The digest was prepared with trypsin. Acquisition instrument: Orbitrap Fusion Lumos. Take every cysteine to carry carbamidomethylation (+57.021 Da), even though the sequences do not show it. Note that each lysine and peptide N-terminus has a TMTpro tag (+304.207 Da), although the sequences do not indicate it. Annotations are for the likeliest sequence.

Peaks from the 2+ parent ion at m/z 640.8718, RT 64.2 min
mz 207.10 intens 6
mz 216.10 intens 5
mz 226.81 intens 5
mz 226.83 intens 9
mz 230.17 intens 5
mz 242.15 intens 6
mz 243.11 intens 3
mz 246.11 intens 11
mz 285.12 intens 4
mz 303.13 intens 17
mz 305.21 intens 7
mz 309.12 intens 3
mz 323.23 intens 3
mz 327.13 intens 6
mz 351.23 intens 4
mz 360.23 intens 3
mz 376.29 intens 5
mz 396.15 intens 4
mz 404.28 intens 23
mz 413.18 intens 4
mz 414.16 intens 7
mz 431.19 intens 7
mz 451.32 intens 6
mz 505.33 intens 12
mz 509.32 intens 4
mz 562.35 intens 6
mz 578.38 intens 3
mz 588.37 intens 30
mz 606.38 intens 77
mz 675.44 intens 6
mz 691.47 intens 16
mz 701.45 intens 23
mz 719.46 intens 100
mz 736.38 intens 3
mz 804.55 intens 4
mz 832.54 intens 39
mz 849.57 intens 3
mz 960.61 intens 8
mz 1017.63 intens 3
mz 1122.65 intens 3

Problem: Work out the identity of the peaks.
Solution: 207.10 = y2, 404.28 = b1, 505.33 = b2, 606.38 = b3, 719.46 = b4, 832.54 = b5, 960.61 = b6, 1017.63 = b7, 246.11 = y3-H2O, 303.13 = y4-H2O, 431.19 = y5-H2O, 588.37 = b3-H2O, 701.45 = b4-H2O, 376.29 = a1, 578.38 = a3, 691.47 = a4, 804.55 = a5, 216.10 = int GGT, 242.15 = int IQ, 243.11 = int QGG, 305.21 = tag ion

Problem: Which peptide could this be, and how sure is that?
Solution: VTTIIQGGTS
Match probability: 99%

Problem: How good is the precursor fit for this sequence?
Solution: Calculated m/z: 640.8727; error: -1.4 ppm.